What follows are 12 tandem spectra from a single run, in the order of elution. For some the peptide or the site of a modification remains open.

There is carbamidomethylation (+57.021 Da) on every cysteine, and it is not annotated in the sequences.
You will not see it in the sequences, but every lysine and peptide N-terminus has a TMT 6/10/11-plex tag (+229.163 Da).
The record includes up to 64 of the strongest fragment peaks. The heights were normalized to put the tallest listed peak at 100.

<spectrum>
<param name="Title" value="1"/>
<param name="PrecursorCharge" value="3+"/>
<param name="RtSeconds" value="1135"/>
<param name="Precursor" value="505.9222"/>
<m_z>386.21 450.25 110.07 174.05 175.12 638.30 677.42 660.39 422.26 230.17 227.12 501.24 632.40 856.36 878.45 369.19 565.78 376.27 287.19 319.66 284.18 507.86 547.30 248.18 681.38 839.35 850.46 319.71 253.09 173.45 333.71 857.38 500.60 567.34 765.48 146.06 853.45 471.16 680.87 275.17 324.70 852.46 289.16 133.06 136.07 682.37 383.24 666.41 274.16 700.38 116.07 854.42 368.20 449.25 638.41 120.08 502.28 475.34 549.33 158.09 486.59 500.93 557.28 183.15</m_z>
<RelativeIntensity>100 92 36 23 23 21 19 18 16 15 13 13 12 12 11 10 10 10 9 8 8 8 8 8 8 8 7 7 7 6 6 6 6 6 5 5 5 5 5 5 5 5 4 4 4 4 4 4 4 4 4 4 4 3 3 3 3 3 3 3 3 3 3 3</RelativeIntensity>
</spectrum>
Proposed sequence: GYPIW[Dioxidation]HDPNR
Chance of being right: 90%
Runners-up: -
Peak labels: y3 = 386.21, b2 = 450.25, H immonium = 110.07, y1 = 175.12, y5 = 638.30, b4 = 660.39, a2 = 422.26, whole tag = 230.17, y4 = 501.24, a4 = 632.40, y6 = 856.36, b5 = 878.45, y3-NH3 = 369.19, b7²⁺ = 565.78, b1 = 287.19, y5²⁺ = 319.66, b3 = 547.30, y6-NH3 = 839.35, a5 = 850.46, internal HD = 253.09, internal W[Dioxidation]HD = 471.16, y2 = 289.16, Y immonium = 136.07, y3-H2O = 368.20, y1-NH3 = 158.09

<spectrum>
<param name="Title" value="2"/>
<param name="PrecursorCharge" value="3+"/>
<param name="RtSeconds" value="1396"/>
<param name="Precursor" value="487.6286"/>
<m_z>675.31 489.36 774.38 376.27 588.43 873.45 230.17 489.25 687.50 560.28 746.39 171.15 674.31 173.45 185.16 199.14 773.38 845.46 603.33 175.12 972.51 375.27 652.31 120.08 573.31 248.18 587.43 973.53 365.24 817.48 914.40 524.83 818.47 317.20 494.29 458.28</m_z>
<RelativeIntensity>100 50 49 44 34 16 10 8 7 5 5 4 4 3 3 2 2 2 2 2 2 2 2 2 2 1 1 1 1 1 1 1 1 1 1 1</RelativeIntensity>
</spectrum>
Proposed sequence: SGDADVVVLK
Chance of being right: 99%
Runners-up: -
Peak labels: b5 = 675.31, y2 = 489.36, b6 = 774.38, y1 = 376.27, y3 = 588.43, b7 = 873.45, whole tag = 230.17, b3 = 489.25, y4 = 687.50, b4 = 560.28, a6 = 746.39, internal VV-CO = 171.15, internal VV = 199.14, a7 = 845.46, b8 = 972.51, b1 = 317.20

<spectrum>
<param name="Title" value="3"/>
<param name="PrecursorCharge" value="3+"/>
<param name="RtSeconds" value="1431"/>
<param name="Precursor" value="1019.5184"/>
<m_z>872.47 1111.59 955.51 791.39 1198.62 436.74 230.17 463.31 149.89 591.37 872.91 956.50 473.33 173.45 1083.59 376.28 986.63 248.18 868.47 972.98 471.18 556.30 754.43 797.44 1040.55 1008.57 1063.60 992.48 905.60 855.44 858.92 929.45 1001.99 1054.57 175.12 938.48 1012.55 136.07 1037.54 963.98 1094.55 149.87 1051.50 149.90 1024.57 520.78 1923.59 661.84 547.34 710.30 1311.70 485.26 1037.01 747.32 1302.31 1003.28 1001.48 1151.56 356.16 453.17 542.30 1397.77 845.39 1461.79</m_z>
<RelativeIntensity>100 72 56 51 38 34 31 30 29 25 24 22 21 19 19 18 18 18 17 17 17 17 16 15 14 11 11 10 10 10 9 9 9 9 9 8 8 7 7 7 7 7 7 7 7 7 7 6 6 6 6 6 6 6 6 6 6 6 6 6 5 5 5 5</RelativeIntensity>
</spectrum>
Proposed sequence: RLEEDPAAPGGGSDYLSGVSNYQSK via the M+1 peak
Chance of being right: 99%
Runners-up: -
Peak labels: b5 = 872.47, b8 = 1111.59, y6 = 955.51, b14²⁺ = 791.39, y9 = 1198.62, b5²⁺ = 436.74, whole tag = 230.17, y2 = 463.31, y3 = 591.37, b15²⁺ = 872.91, a8 = 1083.59, y1 = 376.28, y5 = 868.47, b17²⁺ = 972.98, internal PGGGSD = 471.18, b8²⁺ = 556.30, y4 = 754.43, b7 = 1040.55, b18-H2O²⁺ = 992.48, b5-NH3 = 855.44, y14-NH3²⁺ = 858.92, b16²⁺ = 929.45, b18²⁺ M+1 = 1001.99, y7 = 1054.57, y6-NH3 = 938.48, a7 = 1012.55, Y immonium = 136.07, y7-NH3 = 1037.54, b17-H2O²⁺ = 963.98, b20²⁺ = 1094.55, b7²⁺ = 520.78, b11²⁺ = 661.84, y10 = 1311.70, b6²⁺ = 485.26, b18²⁺ = 1001.48, b21²⁺ = 1151.56, internal PGGGS = 356.16

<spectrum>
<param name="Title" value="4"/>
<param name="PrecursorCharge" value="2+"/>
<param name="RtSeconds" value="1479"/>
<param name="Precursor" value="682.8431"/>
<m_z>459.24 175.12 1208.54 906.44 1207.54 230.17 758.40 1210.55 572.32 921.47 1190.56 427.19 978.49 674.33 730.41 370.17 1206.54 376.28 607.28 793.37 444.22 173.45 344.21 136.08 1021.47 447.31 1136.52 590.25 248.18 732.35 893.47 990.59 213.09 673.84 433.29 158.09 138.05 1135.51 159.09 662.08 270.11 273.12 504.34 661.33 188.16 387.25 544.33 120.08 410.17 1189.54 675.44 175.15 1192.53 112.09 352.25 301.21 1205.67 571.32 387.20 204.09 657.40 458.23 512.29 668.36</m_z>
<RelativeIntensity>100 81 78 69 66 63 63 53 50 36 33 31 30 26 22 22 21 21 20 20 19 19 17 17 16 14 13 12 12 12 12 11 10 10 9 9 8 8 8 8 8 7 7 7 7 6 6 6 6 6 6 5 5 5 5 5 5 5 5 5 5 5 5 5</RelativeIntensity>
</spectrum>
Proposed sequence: NDLWYGPDR
Chance of being right: 99%
Runners-up: -
Peak labels: b2 = 459.24, y1 = 175.12, y7 = 906.44, whole tag = 230.17, b4 = 758.40, b3 = 572.32, b5 = 921.47, b8 = 1190.56, y4-NH3 = 427.19, b6 = 978.49, precursor-NH3²⁺ = 674.33, a4 = 730.41, y3-NH3 = 370.17, y5 = 607.28, y6 = 793.37, y4 = 444.22, b1 = 344.21, Y immonium = 136.08, y8 = 1021.47, y5-NH3 = 590.25, a5 = 893.47, internal PD = 213.09, precursor-H2O²⁺ = 673.84, y1-NH3 = 158.09, W immonium = 159.09, internal GPD = 270.11, y2-NH3 = 273.12, a3 = 544.33, R-NH3 immonium = 112.09, y3 = 387.20

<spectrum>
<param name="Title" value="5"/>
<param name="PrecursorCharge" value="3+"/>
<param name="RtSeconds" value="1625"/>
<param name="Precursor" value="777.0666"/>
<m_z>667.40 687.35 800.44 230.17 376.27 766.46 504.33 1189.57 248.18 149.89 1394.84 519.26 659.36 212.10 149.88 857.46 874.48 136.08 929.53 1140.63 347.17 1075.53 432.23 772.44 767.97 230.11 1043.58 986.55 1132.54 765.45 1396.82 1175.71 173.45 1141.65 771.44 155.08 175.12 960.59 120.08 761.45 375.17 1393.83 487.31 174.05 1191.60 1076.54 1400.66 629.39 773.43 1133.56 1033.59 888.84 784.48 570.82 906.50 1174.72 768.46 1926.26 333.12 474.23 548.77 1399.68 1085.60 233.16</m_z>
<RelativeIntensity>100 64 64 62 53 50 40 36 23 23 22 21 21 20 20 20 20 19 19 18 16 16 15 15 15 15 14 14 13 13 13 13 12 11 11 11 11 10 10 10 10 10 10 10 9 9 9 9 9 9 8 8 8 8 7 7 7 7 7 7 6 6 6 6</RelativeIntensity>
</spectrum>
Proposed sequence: SDSPAIGW[Dioxidation]GGPGGYVYQK
Chance of being right: 90%
Runners-up: -
Peak labels: y3 = 667.40, b5 = 687.35, b6 = 800.44, whole tag = 230.17, y1 = 376.27, y4 = 766.46, y2 = 504.33, b10 = 1189.57, b3 = 519.26, internal GGP = 212.10, b7 = 857.46, Y immonium = 136.08, y5 = 929.53, y8 = 1140.63, b8 = 1075.53, b2 = 432.23, a6 = 772.44, y7 = 1043.58, y6 = 986.55, b9 = 1132.54, internal GP = 155.08, internal PGGY = 375.17, y2-NH3 = 487.31, b13 = 1400.66, y8²⁺ = 570.82, internal GW[Dioxidation]G = 333.12, internal PGGYV = 474.23

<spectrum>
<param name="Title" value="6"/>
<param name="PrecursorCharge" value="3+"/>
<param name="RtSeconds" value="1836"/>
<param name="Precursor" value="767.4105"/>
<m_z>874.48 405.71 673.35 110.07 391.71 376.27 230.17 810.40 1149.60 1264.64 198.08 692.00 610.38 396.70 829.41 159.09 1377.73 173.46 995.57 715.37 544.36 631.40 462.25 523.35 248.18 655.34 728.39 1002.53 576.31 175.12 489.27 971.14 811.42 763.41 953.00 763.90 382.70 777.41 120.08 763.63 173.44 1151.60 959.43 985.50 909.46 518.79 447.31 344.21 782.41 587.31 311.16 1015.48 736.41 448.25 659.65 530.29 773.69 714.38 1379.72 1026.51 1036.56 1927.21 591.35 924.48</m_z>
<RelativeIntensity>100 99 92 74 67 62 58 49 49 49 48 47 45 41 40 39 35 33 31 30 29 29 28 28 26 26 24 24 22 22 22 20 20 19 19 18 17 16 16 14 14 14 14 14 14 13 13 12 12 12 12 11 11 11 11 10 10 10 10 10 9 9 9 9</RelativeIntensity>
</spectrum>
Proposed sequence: VCPSHILN[Deamidated]FQPGEAFVVR
Chance of being right: 90%
Runners-up: -
Peak labels: y8 = 874.48, b5²⁺ = 405.71, b4 = 673.35, H immonium = 110.07, whole tag = 230.17, b5 = 810.40, y10 = 1149.60, y11 = 1264.64, b5-H2O²⁺ = 396.70, y12 = 1377.73, b6²⁺ = 462.25, b4-H2O = 655.34, y9 = 1002.53, b8²⁺ = 576.31, y1 = 175.12, b2 = 489.27, y7 = 777.41, F immonium = 120.08, b8 = 1151.60, y9-NH3 = 985.50, b7²⁺ = 518.79, b12-NH3²⁺ = 782.41, y5 = 591.35

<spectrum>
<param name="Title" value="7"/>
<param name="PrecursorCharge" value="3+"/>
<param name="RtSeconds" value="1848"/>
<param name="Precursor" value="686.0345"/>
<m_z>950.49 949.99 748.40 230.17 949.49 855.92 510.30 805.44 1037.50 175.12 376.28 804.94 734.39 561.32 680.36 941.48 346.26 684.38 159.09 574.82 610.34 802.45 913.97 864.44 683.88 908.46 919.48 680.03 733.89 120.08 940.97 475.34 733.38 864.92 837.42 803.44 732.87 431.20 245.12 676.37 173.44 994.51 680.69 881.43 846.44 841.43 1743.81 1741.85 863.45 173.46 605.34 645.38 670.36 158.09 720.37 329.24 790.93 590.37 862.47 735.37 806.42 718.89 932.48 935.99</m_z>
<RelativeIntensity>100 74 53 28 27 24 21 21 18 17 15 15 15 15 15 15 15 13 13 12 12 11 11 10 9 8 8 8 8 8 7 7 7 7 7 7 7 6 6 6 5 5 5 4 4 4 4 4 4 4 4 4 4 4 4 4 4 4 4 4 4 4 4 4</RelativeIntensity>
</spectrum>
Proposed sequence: VW[Dioxidation]KDEAFEIWSR
Chance of being right: 90%
Runners-up: -
Peak labels: b8²⁺ = 748.40, whole tag = 230.17, y11-NH3²⁺ = 855.92, b4²⁺ = 510.30, b9²⁺ M+1 = 805.44, y8 = 1037.50, y1 = 175.12, b9²⁺ = 804.94, y4 = 561.32, precursor-NH3³⁺ = 680.36, b11²⁺ = 941.48, b7²⁺ M+1 = 684.38, W immonium = 159.09, b5²⁺ = 574.82, b6²⁺ = 610.34, y11²⁺ = 864.44, b7²⁺ = 683.88, y7 = 908.46, precursor-H2O³⁺ = 680.03, F immonium = 120.08, y6 = 837.42, y3-NH3 = 431.20, y2-NH3 = 245.12, y1-NH3 = 158.09, b1 = 329.24, b11-H2O²⁺ = 932.48

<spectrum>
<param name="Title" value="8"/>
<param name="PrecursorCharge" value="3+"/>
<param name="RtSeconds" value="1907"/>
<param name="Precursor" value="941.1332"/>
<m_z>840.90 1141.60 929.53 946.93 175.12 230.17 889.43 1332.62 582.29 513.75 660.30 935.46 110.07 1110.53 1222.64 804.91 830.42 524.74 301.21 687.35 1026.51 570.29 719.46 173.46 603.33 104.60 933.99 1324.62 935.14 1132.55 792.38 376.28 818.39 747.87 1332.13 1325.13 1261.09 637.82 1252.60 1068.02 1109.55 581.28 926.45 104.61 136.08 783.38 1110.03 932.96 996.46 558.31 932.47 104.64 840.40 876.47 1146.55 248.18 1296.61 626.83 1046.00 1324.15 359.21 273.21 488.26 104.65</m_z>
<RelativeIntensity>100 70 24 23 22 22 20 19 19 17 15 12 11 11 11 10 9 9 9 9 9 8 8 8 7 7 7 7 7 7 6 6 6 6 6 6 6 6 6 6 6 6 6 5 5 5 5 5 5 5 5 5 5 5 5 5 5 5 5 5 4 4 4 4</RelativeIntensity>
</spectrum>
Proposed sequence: no confident match

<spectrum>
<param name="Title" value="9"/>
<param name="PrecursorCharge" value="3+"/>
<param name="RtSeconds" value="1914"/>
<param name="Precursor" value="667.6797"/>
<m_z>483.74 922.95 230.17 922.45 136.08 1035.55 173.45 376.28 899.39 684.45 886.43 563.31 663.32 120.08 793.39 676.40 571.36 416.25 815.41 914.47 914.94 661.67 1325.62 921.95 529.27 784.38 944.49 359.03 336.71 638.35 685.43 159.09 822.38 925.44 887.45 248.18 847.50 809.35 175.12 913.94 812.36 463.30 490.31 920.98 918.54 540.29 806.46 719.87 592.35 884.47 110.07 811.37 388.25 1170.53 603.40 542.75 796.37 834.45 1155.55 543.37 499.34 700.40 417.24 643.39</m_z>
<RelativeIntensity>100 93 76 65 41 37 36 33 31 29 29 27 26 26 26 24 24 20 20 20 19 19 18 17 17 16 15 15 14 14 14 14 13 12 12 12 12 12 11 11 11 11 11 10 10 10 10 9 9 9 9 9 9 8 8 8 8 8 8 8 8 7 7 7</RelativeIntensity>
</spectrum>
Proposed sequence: WFLPFDHSQESK with a sodium ion in place of a proton (+21.982 Da) (unlocalised)
Chance of being right: 90%
Runners-up: -
Peak labels: whole tag = 230.17, y1 = 376.28, b2 = 563.31, y9²⁺ = 663.32, F immonium = 120.08, y11²⁺ = 793.39, b3 = 676.40, b1 = 416.25, precursor-H2O³⁺ = 661.67, y9 = 1325.62, y11³⁺ = 529.27, y11-H2O²⁺ = 784.38, y6 = 944.49, W immonium = 159.09, y2 = 463.30, y10²⁺ = 719.87, y3 = 592.35, H immonium = 110.07, a1 = 388.25

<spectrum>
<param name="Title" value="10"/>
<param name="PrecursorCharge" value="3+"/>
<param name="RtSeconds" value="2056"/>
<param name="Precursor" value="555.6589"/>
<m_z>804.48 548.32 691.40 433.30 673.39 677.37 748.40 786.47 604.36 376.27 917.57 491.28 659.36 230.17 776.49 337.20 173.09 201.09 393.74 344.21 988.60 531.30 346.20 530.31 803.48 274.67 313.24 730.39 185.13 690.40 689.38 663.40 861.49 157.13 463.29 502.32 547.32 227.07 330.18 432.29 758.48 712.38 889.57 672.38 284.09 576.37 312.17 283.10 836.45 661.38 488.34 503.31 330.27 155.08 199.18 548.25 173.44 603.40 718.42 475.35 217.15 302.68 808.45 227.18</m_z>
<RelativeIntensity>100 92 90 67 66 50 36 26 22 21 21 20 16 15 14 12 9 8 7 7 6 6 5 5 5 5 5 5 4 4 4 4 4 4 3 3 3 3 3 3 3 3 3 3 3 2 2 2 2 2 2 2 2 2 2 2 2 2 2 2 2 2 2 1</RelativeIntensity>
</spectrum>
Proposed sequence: NFLSLLAEN[Deamidated]GK
Chance of being right: 99%
Runners-up: -
Peak labels: b5 = 804.48, y3 = 548.32, b4 = 691.40, y2 = 433.30, b4-H2O = 673.39, y4 = 677.37, y5 = 748.40, b5-H2O = 786.47, b3 = 604.36, y1 = 376.27, b6 = 917.57, b2 = 491.28, y4-H2O = 659.36, whole tag = 230.17, a5 = 776.49, internal AE-CO = 173.09, internal AE = 201.09, b1 = 344.21, b7 = 988.60, y8²⁺ = 531.30, y3-H2O = 530.31, y3²⁺ = 274.67, y5-H2O = 730.39, internal LA = 185.13, a4 = 663.40, y6 = 861.49, internal LA-CO = 157.13, a2 = 463.29, y4-H2O²⁺ = 330.18, a6 = 889.57, a3 = 576.37, y10²⁺ = 661.38, internal LL-CO = 199.18, y2²⁺ = 217.15, internal LL = 227.18

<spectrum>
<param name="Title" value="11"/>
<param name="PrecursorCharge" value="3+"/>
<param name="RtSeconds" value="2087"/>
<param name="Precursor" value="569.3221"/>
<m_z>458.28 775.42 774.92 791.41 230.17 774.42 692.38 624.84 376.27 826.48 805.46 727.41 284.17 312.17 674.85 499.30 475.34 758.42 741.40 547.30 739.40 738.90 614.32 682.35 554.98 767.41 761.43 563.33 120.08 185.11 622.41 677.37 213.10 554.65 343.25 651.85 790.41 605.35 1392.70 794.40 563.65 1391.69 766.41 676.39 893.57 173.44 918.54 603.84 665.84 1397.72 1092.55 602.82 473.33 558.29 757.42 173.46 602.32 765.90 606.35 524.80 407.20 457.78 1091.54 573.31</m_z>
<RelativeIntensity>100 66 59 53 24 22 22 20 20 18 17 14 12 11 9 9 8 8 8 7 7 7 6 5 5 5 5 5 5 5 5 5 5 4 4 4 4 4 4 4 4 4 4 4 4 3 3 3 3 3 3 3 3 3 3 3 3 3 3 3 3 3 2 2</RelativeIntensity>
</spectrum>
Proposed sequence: LDFADVATFVK with a sodium ion in place of a proton (+21.982 Da) (unlocalised)
Chance of being right: 90%
Runners-up: -
Peak labels: b2 = 458.28, whole tag = 230.17, y9²⁺ = 624.84, y1 = 376.27, y2 = 475.34, y10²⁺ = 682.35, precursor-H2O³⁺ = 563.33, F immonium = 120.08, y3 = 622.41, b1 = 343.25, b3 = 605.35, precursor-NH3³⁺ = 563.65, b4 = 676.39, y6 = 893.57

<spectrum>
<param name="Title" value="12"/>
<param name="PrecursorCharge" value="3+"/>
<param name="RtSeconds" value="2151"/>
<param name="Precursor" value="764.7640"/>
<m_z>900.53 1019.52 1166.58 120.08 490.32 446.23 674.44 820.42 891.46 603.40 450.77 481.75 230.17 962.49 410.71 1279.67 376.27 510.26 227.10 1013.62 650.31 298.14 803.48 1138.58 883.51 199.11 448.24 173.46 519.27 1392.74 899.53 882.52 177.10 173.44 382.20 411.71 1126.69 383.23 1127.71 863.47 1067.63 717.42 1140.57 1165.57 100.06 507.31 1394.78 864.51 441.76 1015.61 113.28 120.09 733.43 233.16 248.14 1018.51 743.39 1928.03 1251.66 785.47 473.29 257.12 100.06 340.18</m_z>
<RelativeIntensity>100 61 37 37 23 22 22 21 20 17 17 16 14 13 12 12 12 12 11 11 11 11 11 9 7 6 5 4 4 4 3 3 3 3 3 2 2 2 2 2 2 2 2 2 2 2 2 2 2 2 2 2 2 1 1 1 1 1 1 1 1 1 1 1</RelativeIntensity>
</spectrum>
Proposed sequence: W[Dioxidation]AMLGAAGFIIPEALNK
Chance of being right: 90%
Runners-up: -
Peak labels: y6 = 900.53, b8 = 1019.52, b9 = 1166.58, F immonium = 120.08, y2 = 490.32, y4 = 674.44, b5 = 820.42, b6 = 891.46, y3 = 603.40, y6²⁺ = 450.77, whole tag = 230.17, b7 = 962.49, b10 = 1279.67, y1 = 376.27, internal PE = 227.10, y7 = 1013.62, b3 = 650.31, internal PEA = 298.14, y5 = 803.48, a9 = 1138.58, y6-NH3 = 883.51, internal PE-CO = 199.11, b1 = 448.24, b2 = 519.27, b11 = 1392.74, y6-H2O = 882.52, y8 = 1126.69, y7²⁺ = 507.31, y6-H2O²⁺ = 441.76, y5-H2O = 785.47, y2-NH3 = 473.29, internal GAAG = 257.12, internal IPE = 340.18

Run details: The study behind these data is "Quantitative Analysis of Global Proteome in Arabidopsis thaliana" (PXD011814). The sample is from Arabidopsis thaliana. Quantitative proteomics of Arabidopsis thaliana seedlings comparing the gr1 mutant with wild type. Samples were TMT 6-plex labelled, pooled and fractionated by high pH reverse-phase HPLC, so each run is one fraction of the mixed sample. Liquid nitrogen grinding, urea lysis, TCA precipitation, trypsin digestion, TMT 6-plex labelling, high pH RP-HPLC into 18 fractions, nanoLC-MS/MS on Q Exactive with EASY-nLC 1000. Sample conditions: material: seedling. The proteins had been digested by trypsin. Recorded with HCD fragmentation (instrument: Q Exactive).